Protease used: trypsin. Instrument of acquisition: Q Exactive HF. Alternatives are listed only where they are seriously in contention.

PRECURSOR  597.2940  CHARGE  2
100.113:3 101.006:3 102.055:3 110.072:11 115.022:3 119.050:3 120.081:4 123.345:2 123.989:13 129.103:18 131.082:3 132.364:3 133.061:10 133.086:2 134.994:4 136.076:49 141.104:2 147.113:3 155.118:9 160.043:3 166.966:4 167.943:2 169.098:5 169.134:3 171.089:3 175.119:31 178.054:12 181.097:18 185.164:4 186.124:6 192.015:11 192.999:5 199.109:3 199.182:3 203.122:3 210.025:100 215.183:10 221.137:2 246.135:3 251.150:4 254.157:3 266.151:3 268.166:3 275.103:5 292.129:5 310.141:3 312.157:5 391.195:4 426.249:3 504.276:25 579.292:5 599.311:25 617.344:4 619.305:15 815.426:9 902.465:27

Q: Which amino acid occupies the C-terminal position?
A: Arginine, i.e. R.

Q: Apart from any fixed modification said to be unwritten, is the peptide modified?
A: No modification to report.

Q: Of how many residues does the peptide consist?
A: Its length is 10 residues.

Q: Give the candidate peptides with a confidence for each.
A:
- YQSPVDISER [0.99]

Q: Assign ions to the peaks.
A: 175.12 y1; 391.20 y3; 504.28 y4; 619.31 y5; 815.43 y7; 902.47 y8; 292.13 b2; 275.10 b2-NH3; 312.16 internal-PVD; 102.06 Imm-E; 136.08 Imm-Y

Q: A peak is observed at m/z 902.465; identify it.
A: The ion y8 gives the peak at m/z 902.465; it corresponds to the last 8 residues (SPVDISER), charge 1+.